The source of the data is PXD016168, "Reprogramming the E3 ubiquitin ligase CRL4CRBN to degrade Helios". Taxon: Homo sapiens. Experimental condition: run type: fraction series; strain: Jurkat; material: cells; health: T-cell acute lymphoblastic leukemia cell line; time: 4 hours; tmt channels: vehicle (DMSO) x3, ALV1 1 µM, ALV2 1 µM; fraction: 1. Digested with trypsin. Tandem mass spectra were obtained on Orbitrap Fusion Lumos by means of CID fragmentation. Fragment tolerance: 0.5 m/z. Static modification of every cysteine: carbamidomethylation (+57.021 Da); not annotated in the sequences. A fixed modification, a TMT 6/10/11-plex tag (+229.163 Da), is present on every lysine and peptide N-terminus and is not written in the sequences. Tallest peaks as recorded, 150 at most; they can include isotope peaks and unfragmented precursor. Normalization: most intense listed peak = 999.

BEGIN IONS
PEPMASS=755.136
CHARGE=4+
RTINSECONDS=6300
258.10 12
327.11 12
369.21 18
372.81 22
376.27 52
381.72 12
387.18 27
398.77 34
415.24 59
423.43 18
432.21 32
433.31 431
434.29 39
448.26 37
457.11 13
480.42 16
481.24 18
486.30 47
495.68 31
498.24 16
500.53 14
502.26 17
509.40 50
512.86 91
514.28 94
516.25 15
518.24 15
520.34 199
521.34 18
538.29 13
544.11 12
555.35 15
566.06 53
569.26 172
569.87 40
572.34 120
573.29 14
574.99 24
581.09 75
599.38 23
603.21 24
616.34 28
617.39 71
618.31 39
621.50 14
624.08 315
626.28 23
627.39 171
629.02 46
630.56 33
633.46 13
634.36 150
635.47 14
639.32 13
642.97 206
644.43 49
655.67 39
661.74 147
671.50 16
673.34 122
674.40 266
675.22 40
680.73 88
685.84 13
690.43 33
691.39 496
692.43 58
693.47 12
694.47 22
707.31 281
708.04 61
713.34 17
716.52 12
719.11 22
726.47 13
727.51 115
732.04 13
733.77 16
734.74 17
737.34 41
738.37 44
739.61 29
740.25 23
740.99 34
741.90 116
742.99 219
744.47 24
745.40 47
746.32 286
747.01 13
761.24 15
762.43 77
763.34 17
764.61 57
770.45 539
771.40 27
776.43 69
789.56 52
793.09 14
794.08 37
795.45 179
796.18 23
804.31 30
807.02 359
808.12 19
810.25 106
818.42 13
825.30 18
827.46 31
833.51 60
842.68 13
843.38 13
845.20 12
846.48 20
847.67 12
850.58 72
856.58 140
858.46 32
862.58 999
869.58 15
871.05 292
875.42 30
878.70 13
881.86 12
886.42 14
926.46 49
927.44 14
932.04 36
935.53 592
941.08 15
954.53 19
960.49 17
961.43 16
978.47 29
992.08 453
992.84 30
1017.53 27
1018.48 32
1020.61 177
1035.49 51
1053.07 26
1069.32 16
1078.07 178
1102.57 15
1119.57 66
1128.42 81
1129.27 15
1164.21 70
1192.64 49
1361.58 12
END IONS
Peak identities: y1 (376.27); y2 (433.31); y3 (520.34); y4 (634.36); y5 (691.39); y6 (762.43); y8 (978.47); y9 (1035.49); b3 (572.34); b6^2 (448.26); b7^2 (512.86); b8^2 (569.26); b9^2 (642.97); b10^2 (707.31); b11^2 (742.99); b12^2 (807.02); b13^2 (871.05); b14^2 (935.53); b15^2 (992.08); b16^2 (1020.61); b17^2 (1078.07); b18^2 (1128.42); b19^2 (1164.21); b20^2 (1192.64); y4-H2O (616.34); y4-NH3 (617.39); y5-H2O (673.34); y5-NH3 (674.40); y6-H2O (744.47); y6-NH3 (745.40); y7-NH3 (846.48); y9-H2O (1017.53); y9-NH3 (1018.48); y2 isotope (434.29); y3 isotope (521.34); b3 isotope (573.29); y4 isotope (635.47); y5-NH3 isotope (675.22); y5 isotope (692.43); y6 isotope (763.34); y7-NH3 isotope (847.67)
Best match: QVDSHVELFEAQQELGDTAGNSGK (99%)
Elemental formula: C123[13C]8H207N33[15N]2O46 | Explained intensity: 49% | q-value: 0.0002 | Protein match: Inhibitor of growth protein 1 (ING1, Q9UK53) | Position in protein: 248-271